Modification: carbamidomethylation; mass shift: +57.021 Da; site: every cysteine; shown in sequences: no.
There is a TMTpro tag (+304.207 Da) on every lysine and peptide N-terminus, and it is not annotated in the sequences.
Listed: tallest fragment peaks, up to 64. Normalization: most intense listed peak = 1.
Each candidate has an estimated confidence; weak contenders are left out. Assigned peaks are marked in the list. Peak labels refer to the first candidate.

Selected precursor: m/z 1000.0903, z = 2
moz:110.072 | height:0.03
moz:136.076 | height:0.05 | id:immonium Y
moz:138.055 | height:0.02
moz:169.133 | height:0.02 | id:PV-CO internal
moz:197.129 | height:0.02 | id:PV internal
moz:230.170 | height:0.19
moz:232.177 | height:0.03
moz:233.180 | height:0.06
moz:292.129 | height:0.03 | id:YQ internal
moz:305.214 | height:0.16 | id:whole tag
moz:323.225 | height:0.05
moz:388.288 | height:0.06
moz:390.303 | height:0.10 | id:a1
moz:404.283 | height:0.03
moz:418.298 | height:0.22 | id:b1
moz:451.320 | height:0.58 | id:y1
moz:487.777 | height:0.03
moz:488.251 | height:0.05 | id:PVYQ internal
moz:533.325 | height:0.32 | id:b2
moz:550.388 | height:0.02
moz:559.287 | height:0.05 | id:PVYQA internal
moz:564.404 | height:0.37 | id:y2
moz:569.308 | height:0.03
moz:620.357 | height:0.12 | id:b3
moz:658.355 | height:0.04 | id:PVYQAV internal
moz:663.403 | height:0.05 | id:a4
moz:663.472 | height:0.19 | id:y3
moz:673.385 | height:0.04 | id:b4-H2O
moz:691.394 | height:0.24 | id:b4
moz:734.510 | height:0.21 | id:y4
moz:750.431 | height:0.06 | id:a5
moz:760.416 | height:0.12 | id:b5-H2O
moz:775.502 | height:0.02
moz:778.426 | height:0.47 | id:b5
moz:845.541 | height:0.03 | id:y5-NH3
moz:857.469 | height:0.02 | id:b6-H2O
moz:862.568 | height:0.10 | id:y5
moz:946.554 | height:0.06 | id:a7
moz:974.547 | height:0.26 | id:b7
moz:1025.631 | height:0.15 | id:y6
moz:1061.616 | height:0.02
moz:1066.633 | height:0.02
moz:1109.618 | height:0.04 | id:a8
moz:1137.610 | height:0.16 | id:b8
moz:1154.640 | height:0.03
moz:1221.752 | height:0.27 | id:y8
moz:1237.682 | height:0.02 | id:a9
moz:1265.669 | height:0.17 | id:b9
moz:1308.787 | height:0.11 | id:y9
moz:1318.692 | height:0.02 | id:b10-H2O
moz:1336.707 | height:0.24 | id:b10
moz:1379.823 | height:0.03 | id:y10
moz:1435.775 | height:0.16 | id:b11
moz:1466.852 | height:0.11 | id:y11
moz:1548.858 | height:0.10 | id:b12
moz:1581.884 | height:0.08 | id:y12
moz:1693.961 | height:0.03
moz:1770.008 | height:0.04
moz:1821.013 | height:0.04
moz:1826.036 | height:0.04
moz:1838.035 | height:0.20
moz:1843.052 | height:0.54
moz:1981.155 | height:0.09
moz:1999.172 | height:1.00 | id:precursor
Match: IDSASPVYQAVLK - 99%
Modified residues: only the fixed ones | Chemical formula: C79[13C]14H153N17[15N]4O26 | Cleavages seen: 11 of 12 | Protein match: LIM domain-binding protein 3-like isoform X1 (LOC103060090, A0A9F5MYT2) | Residues: 253-265 | Organism: Python bivittatus | Measured neutral mass: 1998.166 Da | Residues whose order the peaks leave open: P6-V7

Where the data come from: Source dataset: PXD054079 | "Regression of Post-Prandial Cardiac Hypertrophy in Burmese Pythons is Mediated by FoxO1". The sample was taken from Python bivittatus. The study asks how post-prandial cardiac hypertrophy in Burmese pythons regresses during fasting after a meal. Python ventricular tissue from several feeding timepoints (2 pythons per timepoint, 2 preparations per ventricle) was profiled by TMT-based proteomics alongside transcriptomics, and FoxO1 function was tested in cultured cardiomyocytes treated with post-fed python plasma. Ventricle lysed in SDS buffer, reduced/alkylated, SP3 digestion with Lys-C/trypsin, TMTpro 16-plex labelling, high-pH reversed-phase fractionation into 12 fractions, nano C18 LC on Q Exactive HF-X, HCD MS2 data-dependent top-15. Experimental condition: material: heart ventricle tissue; mixed: pooled feeding timepoints (TMT multiplex). Peptides were produced with trypsin as the protease. Instrument of acquisition: Q Exactive HF-X. Fragments with a clear isotope pattern were recalculated as singly charged ions.